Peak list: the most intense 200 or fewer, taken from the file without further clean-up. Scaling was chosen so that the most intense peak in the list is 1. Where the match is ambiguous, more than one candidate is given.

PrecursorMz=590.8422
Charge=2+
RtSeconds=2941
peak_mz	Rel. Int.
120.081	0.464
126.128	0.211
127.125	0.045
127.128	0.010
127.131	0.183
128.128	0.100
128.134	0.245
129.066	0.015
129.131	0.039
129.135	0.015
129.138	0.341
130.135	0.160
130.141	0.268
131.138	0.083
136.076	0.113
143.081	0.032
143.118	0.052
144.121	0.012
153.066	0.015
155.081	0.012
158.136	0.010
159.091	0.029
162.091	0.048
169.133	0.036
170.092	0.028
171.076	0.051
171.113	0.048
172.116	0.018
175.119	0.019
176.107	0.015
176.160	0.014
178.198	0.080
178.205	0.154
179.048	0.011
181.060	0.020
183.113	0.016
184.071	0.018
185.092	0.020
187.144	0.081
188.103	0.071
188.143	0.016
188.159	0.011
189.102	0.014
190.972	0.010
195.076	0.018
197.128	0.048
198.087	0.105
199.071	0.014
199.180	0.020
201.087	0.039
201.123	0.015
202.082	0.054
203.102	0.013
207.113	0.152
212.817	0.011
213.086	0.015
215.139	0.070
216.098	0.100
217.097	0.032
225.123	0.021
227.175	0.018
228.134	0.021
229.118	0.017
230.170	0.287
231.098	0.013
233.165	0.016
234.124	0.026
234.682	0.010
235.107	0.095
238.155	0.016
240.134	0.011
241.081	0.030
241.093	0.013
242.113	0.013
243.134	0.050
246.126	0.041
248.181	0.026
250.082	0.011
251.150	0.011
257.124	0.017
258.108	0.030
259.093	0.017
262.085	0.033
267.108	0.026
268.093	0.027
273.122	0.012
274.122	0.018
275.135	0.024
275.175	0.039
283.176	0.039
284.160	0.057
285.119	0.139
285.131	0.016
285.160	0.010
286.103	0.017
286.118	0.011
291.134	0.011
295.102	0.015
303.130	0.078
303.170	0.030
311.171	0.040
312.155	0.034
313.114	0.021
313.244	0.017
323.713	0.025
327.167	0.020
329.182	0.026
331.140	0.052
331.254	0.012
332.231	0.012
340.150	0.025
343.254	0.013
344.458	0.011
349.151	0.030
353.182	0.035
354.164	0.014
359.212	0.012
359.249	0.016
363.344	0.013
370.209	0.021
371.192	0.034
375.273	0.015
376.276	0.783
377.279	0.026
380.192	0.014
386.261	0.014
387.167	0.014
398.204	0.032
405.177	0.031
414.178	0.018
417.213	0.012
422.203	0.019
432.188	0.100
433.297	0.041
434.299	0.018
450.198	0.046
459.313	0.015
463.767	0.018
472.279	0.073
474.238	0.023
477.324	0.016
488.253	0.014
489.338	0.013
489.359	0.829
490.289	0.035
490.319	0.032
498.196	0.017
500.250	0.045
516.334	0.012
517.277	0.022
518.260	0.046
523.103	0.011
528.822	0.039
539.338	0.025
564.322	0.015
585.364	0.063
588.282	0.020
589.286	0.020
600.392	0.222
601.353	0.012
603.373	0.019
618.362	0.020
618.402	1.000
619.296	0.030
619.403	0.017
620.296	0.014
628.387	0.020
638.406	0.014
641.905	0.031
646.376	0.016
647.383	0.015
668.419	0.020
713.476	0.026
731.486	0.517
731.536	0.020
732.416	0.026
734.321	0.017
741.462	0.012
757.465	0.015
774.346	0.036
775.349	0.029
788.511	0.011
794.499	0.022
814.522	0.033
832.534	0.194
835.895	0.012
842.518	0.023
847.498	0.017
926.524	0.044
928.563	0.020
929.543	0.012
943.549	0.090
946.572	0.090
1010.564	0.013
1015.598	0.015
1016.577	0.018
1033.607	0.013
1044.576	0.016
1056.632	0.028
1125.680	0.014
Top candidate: FSNTLELK(tmt) 0.99
Molecular formula: C51[13C]4H90N11[15N]O16
Theoretical neutral mass: 1179.6702 Da
Error: -0.3 ppm
Share of listed intensity explained: 68%
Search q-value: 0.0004
Taxon: Mus musculus
Measured neutral mass: 1179.670 Da
Stretches of unproven order: none
Ions assigned:
* 376.276 = y1 +K(tmt)
* 489.359 = y2 +L
* 618.402 = y3 +E
* 731.486 = y4 +L
* 832.534 = y5 +T
* 946.572 = y6 +N
* 1033.607 = y7 +S
* 235.107 = b2 +FS
* 349.151 = b3 +N
* 450.198 = b4 +T
* 359.249 = y1-NH3
* 600.392 = y3-H2O
* 713.476 = y4-H2O
* 814.522 = y5-H2O
* 928.563 = y6-H2O
* 929.543 = y6-NH3
* 1015.598 = y7-H2O
* 1016.577 = y7-NH3
* 217.097 = b2-H2O
* 331.140 = b3-H2O
* 432.188 = b4-H2O
* 207.113 = a2
* 422.203 = a4
* 184.071 = int(SN-H2O)
* 187.144 = int(TL-CO)
* 188.103 = int(NT-CO)
* 197.128 = int(TL-H2O)
* 198.087 = int(NT-H2O)
* 202.082 = int(SN)
* 215.139 = int(TL)
* 216.098 = int(NT)
* 225.123 = int(LE-H2O)
* 243.134 = int(LE)
* 285.119 = int(SNT-H2O)
* 303.130 = int(SNT)
* 311.171 = int(NTL-H2O)
* 329.182 = int(NTL)
* 120.081 = imm F
* 230.170 = tag ion
* 126.128 = reporter ion
* 127.125 = reporter ion
* 127.128 = reporter ion
* 127.131 = reporter ion
* 128.128 = reporter ion
* 128.134 = reporter ion
* 129.131 = reporter ion
* 129.135 = reporter ion
* 129.138 = reporter ion
* 130.135 = reporter ion
* 130.141 = reporter ion
* 131.138 = reporter ion
* 377.279 = y1+i
* 619.403 = y3+i

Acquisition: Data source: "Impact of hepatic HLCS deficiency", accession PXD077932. Source species: Mus musculus. Recorded for this sample: run type: fraction series; material: liver; genotype: Hlcs floxed; time: 24 h fasted; tmt mix: eGFP-injected control and iCre-injected Hlcs liver knockout; fraction: 13. The protein sample was treated with trypsin for digestion. Spectra from Orbitrap Fusion Lumos, fragmentation method HCD.